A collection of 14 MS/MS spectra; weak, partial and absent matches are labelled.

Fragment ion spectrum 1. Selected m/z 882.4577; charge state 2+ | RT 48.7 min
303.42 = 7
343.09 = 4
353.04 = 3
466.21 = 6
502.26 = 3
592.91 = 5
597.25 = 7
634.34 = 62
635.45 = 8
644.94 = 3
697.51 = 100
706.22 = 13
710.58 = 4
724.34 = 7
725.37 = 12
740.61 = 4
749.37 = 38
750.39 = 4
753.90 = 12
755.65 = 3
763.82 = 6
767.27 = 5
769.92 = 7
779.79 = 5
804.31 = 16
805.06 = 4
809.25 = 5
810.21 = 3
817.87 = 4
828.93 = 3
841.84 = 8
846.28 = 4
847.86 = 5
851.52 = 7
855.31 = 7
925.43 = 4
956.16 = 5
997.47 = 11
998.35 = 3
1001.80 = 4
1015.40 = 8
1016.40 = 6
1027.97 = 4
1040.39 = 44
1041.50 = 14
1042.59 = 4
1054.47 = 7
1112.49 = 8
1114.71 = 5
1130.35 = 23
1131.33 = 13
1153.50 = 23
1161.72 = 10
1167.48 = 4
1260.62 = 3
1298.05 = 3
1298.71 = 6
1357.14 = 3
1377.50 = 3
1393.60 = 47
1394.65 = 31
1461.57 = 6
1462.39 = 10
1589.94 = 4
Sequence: GVTLPE[Methyl]LYQDPAYQR, 85%
Chemical formula: C80H122N20O25
Cleavages seen: 9 of 14
Peaks accounted for: 343.09 = a4, 353.04 = b4-H2O, 466.21 = y3, 634.34 = y5, 635.45 = y5 isotope, 697.51 = y11 2+, 706.22 = b7-H2O, 724.34 = b7, 749.37 = y6, 750.39 = y6 isotope, 753.90 = y12 2+, 804.31 = y13 2+, 997.47 = b9-H2O, 1015.40 = b9, 1016.40 = b9 isotope, 1040.39 = y8, 1041.50 = y8 isotope, 1112.49 = b10-H2O, 1130.35 = b10, 1131.33 = b10 isotope, 1153.50 = y9, 1298.71 = b12, 1393.60 = y11, 1394.65 = y11 isotope, 1461.57 = b13

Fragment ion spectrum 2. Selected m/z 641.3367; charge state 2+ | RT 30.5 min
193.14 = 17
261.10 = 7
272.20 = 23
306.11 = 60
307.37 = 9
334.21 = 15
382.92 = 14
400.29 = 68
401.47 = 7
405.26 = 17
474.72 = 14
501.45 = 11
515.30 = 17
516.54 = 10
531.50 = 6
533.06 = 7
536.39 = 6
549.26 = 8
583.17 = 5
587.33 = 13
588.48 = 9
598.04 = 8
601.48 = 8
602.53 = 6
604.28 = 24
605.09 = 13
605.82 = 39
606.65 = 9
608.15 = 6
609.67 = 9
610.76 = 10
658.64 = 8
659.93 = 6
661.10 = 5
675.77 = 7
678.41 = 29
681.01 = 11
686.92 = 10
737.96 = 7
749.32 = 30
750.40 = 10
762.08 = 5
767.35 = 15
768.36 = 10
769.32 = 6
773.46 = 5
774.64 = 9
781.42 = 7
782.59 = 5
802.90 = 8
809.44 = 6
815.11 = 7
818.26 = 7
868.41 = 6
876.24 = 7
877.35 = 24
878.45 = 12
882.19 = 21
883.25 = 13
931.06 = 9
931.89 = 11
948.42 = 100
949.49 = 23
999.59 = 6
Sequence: [Carbamidomethyl]-YIAQAYDKPR, 85%
Chemical formula: C58H88N16O17
Cleavages seen: 8 of 9
Peaks accounted for: 193.14 = a1, 272.20 = y2, 306.11 = a2, 334.21 = b2, 400.29 = y3, 401.47 = y3 isotope, 405.26 = b3, 474.72 = y8 2+, 515.30 = y4 or b4-H2O, 531.50 = y9 2+, 533.06 = b4, 587.33 = b5-NH3, 604.28 = b5, 678.41 = y5, 749.32 = y6 or b6-H2O, 767.35 = b6, 877.35 = y7, 878.45 = y7 isotope, 882.19 = b7, 883.25 = b7 isotope, 948.42 = y8, 949.49 = y8 isotope

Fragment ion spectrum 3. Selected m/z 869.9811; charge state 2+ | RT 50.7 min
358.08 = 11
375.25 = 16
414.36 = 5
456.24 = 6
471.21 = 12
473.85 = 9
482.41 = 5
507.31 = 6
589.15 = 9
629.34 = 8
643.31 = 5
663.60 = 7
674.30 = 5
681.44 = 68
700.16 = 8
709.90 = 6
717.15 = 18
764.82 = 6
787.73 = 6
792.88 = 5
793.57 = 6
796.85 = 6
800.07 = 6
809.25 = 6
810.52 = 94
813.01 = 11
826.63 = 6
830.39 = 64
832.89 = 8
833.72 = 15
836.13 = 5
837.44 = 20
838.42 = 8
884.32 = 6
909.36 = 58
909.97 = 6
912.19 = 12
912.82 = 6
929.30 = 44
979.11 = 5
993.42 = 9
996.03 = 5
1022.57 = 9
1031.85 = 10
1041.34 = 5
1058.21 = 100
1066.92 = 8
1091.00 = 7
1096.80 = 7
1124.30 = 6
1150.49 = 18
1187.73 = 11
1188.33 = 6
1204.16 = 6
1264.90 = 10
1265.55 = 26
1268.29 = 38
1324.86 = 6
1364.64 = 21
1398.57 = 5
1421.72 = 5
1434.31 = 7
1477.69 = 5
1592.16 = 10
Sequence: unassigned

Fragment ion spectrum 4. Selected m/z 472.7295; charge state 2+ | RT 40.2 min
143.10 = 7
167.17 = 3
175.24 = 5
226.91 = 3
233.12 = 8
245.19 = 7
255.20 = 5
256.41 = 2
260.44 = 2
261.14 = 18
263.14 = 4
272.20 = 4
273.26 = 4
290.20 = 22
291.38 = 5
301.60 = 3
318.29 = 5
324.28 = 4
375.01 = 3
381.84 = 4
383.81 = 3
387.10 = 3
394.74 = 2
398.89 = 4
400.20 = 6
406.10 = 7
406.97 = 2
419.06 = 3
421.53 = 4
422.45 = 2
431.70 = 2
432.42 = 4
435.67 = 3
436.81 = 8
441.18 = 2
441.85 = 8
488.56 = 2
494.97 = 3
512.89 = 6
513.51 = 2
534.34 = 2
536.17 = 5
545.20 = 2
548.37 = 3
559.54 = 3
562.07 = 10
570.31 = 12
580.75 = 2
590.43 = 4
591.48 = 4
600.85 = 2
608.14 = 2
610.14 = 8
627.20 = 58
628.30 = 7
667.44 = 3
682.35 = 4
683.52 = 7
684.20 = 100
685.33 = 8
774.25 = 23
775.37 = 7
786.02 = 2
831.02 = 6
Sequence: [Carbamidomethyl]-LFNIHED, 55%
Peaks accounted for: 143.10 = a1, 263.14 = y2, 290.20 = a2, 400.20 = y3, 545.20 = b4, 610.14 = y5-NH3, 627.20 = y5, 628.30 = y5 isotope, 682.35 = b5, 774.25 = y6, 775.37 = y6 isotope

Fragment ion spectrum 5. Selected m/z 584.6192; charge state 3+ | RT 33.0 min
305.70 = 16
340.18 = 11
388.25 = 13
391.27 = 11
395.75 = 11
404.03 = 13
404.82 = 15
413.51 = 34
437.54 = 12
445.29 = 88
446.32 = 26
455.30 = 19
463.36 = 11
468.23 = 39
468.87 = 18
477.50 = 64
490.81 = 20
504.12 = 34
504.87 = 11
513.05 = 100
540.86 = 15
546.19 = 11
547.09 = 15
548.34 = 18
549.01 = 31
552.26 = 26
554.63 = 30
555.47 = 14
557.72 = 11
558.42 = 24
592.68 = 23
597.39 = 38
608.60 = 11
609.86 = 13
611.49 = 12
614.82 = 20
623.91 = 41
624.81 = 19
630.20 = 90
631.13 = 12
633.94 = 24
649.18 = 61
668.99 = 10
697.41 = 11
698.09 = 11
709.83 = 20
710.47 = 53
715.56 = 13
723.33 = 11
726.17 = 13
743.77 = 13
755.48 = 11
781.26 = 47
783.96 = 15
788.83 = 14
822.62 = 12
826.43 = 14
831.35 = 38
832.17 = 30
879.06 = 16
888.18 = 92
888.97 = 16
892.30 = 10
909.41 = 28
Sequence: [Carbamidomethyl]-QGTFHSQQALEYGTK, 85%
Chemical formula: C76H114N22O26
Cleavages seen: 7 of 14
Peaks accounted for: 391.27 = y7 2+, 455.30 = y8 2+, 468.23 = y4, 504.12 = y13 3+, 597.39 = y5, 710.47 = y6, 755.48 = y13 2+, 781.26 = y7, 783.96 = y14 2+, 909.41 = y8

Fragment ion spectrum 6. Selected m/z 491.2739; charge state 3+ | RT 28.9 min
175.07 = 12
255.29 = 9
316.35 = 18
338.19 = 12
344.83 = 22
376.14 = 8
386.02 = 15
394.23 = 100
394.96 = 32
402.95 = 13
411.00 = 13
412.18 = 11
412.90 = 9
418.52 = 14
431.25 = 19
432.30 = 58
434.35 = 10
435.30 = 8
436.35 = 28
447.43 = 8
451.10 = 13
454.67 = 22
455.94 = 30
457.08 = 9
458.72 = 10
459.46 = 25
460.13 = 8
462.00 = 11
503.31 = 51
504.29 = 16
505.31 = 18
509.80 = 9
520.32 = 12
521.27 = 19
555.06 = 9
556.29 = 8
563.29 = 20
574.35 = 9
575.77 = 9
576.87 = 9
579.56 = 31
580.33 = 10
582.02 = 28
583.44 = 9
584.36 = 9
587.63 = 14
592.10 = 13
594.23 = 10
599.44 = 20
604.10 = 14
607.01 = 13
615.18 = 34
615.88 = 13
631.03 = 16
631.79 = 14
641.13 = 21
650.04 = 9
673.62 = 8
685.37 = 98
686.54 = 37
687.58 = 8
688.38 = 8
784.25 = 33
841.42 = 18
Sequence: [Carbamidomethyl]-TRLAADVGKAGAER, 50%; or TRLAAD[Carbamidomethyl]VGKAGAER, 10%
Positional isomers that this scan does not fully resolve.
Peaks accounted for for the leading candidate: 175.07 = y1, 316.35 = y6 2+, 344.83 = y7 2+, 394.23 = y8 2+, 432.30 = y4, 503.31 = y5, 504.29 = y5 isotope, 579.56 = y12 2+, 685.37 = b6, 686.54 = b6 isotope, 784.25 = b7, 841.42 = b8

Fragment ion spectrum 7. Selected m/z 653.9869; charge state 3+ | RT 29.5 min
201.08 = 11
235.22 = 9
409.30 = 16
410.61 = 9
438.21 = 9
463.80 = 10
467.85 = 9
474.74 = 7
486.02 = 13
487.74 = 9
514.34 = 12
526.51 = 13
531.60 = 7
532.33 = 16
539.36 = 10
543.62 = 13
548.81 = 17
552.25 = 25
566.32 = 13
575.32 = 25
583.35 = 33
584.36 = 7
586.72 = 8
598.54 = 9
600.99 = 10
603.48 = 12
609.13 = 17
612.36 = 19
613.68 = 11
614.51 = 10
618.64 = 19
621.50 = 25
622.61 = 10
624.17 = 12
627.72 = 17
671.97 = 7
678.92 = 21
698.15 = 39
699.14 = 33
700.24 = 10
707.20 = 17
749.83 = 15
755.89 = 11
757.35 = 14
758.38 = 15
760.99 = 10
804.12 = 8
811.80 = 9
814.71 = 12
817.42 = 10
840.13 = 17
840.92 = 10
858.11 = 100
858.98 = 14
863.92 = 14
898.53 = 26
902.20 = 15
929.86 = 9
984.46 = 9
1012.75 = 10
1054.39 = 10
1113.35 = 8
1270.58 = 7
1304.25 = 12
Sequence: [Carbamidomethyl]-TSSDTAKVTNSLDSSPHR, 50%
Peaks accounted for: 409.30 = y3, 474.74 = b9 2+, 531.60 = b10 2+, 543.62 = y15 3+, 566.32 = y5-NH3 or b11-H2O 2+, 575.32 = b11 2+, 583.35 = y5, 584.36 = y5 isotope, 814.71 = y15 2+, 858.11 = y16 2+, 898.53 = y8

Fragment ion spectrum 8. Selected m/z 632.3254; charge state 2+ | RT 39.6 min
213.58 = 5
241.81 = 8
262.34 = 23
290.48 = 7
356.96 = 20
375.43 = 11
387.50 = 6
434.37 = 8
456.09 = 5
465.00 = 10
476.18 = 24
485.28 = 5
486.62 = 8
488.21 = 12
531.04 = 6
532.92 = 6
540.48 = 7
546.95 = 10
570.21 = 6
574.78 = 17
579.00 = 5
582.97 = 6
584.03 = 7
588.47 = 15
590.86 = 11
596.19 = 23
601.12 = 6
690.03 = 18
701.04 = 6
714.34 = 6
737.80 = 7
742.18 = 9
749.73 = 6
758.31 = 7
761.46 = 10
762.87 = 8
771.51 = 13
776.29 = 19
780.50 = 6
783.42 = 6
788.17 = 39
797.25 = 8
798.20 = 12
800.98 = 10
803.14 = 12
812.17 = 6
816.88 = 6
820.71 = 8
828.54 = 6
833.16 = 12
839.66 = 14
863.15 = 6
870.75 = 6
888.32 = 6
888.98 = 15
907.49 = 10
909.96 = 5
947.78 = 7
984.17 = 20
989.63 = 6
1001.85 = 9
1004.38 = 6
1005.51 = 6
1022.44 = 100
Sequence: [Carbamidomethyl]-AIDMSNVTLSR, 75%
Peaks accounted for: 241.81 = b2, 356.96 = b3, 476.18 = y4, 488.21 = b4, 758.31 = y7-H2O, 776.29 = y7, 788.17 = b7, 907.49 = y8, 1004.38 = y9-H2O, 1022.44 = y9

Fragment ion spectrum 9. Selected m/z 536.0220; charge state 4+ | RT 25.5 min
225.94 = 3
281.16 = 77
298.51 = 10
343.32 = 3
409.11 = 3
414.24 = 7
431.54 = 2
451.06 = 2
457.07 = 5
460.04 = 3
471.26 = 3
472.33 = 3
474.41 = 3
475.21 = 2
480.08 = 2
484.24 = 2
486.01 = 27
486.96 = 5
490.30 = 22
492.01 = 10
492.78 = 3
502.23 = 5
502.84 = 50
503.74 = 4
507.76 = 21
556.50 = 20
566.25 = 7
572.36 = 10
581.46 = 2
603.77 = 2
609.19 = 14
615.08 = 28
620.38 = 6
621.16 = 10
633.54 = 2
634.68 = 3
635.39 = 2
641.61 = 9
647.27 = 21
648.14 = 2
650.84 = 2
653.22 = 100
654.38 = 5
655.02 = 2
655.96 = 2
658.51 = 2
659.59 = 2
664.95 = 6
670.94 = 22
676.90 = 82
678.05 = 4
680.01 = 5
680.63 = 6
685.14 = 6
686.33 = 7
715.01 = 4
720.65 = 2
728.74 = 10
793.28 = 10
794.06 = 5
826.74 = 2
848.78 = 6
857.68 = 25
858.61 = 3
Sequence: LAN[Deamidated]KEESEKERPEEQAPR, 70%; or LANKEESEKERPEEQ[Deamidated]APR, 10%
Positional isomers that this scan does not fully resolve.
Peaks accounted for for the leading candidate: 343.32 = y3, 471.26 = y4, 486.01 = y12 3+, 492.01 = y8 2+, 556.50 = y9 2+, 615.08 = y15 3+, 620.38 = y10 2+, 653.22 = y16 3+, 676.90 = y17 3+, 686.33 = b6, 728.74 = y12 2+, 793.28 = y13 2+, 857.68 = y14 2+

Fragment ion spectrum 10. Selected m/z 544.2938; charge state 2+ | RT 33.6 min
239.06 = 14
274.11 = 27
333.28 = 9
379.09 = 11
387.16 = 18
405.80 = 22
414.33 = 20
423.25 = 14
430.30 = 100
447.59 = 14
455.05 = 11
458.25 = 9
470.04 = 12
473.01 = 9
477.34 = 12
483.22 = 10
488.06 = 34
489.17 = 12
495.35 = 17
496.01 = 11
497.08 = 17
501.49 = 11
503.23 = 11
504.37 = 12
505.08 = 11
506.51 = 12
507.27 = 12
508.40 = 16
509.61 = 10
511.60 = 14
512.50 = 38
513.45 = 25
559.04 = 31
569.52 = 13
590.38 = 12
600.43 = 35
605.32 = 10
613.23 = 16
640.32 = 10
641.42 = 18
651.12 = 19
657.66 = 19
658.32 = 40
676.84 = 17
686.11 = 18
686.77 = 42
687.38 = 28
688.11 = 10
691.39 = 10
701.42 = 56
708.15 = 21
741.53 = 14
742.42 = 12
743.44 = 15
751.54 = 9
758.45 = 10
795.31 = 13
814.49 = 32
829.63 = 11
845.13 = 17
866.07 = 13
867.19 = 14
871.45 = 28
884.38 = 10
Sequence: [Carbamidomethyl]-TDLTAVPASR, 65%; or TD[Carbamidomethyl]LTAVPASR, 10%
Positional isomers that this scan does not fully resolve.
Peaks accounted for for the leading candidate: 274.11 = b2, 333.28 = y3, 387.16 = b3, 430.30 = y4, 488.06 = b4, 489.17 = b4 isotope, 600.43 = y6, 640.32 = b6-H2O, 658.32 = b6, 701.42 = y7, 814.49 = y8

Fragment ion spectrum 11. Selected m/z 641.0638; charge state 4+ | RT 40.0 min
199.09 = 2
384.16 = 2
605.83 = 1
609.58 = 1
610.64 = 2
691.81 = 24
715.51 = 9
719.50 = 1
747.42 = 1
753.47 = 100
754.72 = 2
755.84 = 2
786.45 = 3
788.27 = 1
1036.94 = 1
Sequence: VVNAPIFH[Carbamidomethyl]VNSDDPEAVMYVC[Carbamidomethyl]K, 20%; or VVNAPIFHVNSD[Carbamidomethyl]DPEAVMYVC[Carbamidomethyl]K, 5%; or VVNAPIFHVNSDDPE[Carbamidomethyl]AVMYVC[Carbamidomethyl]K, 5%
Positional isomers that this scan does not fully resolve.
Peaks accounted for for the leading candidate: -

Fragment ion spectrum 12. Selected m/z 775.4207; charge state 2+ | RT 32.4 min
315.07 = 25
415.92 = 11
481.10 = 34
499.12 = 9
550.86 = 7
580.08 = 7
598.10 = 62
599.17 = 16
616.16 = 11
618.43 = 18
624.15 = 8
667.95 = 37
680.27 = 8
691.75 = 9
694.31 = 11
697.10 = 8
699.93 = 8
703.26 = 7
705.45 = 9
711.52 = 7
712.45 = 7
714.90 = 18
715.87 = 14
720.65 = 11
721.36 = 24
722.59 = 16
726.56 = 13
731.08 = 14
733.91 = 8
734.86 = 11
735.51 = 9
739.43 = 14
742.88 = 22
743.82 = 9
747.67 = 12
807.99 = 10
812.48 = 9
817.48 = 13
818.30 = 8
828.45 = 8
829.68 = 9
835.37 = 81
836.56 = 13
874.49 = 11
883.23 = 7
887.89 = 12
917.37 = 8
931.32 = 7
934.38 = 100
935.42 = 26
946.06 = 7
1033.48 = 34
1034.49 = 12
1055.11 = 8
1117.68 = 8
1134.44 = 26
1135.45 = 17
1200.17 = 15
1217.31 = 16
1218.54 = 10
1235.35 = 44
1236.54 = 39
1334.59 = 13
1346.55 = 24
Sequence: [Carbamidomethyl]-SAVTTVVNPKYEGK, 65%
Peaks accounted for: 315.07 = b3, 499.12 = b5-H2O, 598.10 = b6-H2O, 599.17 = b6-H2O isotope, 616.16 = b6, 618.43 = y11 2+, 624.15 = y5, 667.95 = y12 2+, 721.36 = y6, 835.37 = y7, 836.56 = y7 isotope, 917.37 = y8-NH3, 934.38 = y8, 935.42 = y8 isotope, 1033.48 = y9, 1034.49 = y9 isotope, 1134.44 = y10, 1135.45 = y10 isotope, 1334.59 = y12, 1346.55 = b12

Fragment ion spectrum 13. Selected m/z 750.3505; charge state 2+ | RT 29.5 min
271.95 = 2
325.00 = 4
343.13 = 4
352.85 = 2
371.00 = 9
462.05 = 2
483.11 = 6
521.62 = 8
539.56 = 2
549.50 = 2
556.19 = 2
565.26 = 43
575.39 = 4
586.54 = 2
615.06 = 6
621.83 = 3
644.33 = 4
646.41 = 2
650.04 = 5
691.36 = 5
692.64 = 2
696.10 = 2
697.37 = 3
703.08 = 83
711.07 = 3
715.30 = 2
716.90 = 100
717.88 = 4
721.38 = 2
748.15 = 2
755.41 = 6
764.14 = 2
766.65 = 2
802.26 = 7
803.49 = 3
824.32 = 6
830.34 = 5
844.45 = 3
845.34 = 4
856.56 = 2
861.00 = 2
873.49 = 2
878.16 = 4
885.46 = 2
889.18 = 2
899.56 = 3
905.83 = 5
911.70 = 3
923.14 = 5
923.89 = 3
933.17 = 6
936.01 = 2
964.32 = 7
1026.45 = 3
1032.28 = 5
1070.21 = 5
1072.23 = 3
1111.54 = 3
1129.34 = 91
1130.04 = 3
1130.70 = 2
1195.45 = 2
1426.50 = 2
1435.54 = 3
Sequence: EAAVPEE[Carbamidomethyl]EGGTPEK, 25%; or EAAVPE[Carbamidomethyl]EEGGTPEK, 5%
Positional isomers that this scan does not fully resolve.
Peaks accounted for for the leading candidate: 271.95 = b3, 343.13 = a4, 371.00 = b4, 565.26 = y10 2+, 716.90 = y7, 717.88 = y7 isotope, 1026.45 = b10, 1032.28 = y9, 1129.34 = y10

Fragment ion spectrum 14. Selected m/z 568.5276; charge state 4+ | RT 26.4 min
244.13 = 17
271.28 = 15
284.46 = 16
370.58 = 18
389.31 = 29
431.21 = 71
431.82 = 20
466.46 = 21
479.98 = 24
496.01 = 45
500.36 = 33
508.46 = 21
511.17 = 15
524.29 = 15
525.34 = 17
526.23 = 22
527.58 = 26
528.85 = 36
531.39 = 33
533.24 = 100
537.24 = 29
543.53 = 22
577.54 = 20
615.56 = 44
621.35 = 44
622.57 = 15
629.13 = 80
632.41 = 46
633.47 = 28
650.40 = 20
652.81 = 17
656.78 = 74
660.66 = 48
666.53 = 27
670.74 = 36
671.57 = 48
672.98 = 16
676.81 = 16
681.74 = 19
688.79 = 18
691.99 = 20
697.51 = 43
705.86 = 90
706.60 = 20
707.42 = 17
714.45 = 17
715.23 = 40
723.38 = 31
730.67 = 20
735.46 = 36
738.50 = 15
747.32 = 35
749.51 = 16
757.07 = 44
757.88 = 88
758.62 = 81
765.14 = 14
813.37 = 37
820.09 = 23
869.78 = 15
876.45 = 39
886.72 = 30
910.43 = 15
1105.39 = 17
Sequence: NRTQEQC[Propionamide]VHNETKNELEK, 70%
Peaks accounted for: 271.28 = b2, 389.31 = y3, 431.21 = y7 2+, 466.46 = b7 2+, 496.01 = y8 2+, 500.36 = b4, 621.35 = y10 2+, 629.13 = b5, 632.41 = y5, 670.74 = y11 2+, 705.86 = b11 2+, 757.88 = y12 2+, 886.72 = y14 2+

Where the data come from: Species sampled: Mus musculus. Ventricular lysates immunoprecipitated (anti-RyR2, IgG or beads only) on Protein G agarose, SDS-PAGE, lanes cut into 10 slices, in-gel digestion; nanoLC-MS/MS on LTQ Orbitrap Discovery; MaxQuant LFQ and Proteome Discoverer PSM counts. The sample: material: heart ventricle lysate. Cleavage enzyme: trypsin. Fragmentation by CID; spectra measured on LTQ Orbitrap Discovery. Low-resolution MS/MS; allow 0.5 m/z on fragment masses.